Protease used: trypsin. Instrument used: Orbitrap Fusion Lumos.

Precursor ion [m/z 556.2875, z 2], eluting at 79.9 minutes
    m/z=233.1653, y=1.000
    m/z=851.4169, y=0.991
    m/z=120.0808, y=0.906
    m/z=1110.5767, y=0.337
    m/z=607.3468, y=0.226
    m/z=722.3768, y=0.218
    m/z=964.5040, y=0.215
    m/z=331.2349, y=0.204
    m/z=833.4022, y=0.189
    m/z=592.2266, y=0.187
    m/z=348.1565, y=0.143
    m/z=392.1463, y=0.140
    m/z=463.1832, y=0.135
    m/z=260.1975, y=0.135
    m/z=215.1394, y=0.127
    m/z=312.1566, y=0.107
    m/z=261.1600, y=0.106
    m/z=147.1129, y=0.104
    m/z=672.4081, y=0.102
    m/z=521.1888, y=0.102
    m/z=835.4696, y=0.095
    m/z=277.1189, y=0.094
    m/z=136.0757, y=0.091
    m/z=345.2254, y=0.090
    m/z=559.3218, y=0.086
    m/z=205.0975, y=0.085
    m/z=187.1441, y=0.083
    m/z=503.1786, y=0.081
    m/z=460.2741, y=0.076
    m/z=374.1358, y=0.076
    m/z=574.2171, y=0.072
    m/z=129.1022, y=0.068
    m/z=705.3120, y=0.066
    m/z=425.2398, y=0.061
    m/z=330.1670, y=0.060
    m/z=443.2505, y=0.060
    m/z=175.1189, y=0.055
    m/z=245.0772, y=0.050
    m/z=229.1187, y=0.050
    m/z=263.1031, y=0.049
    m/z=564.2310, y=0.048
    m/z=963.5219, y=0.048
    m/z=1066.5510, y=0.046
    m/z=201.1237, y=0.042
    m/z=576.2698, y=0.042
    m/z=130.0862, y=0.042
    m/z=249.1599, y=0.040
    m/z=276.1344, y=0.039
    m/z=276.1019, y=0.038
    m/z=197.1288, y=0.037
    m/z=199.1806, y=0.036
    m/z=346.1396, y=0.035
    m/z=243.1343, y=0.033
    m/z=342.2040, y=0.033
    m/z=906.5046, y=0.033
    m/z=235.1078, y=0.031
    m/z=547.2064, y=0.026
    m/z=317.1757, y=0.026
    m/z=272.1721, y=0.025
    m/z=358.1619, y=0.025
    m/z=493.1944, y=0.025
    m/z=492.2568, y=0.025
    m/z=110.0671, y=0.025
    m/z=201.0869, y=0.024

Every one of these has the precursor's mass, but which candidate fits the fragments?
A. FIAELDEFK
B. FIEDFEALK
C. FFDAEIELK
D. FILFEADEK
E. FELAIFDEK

B - FIEDFEALK.

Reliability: 99%
Peak assignments: y1 = 147.1129 | y2 = 260.1975 | y3 = 331.2349 | y4 = 460.2741 | y5 = 607.3468 | y6 = 722.3768 | y7 = 851.4169 | y8 = 964.5040 | b2 = 261.1600 | y1-H2O = 129.1022 | y1-NH3 = 130.0862 | y4-NH3 = 443.2505 | y7-H2O = 833.4022 | a2 = 233.1653 | int(EA) = 201.0869 | int(IE-CO) = 215.1394 | int(DF-CO) = 235.1078 | int(IE) = 243.1343 | int(ED) = 245.0772 | int(DF) = 263.1031 | int(FE) = 277.1189 | int(FEA) = 348.1565 | int(IED) = 358.1619 | int(EDF-H2O) = 374.1358 | int(EDF) = 392.1463 | int(DFEA) = 463.1832 | int(EDFE) = 521.1888 | imm F = 120.0808
Probably mixed in: FGAYIVDGLR, charge 2, m/z 555.80; its peaks: y1 = 175.1189 | b2 = 205.0975 | b3 = 276.1344 | y3 = 345.2254 | y5 = 559.3218 | y6 = 672.4081 | y7 = 835.4696 | y8 = 906.5046 | y9 = 963.5219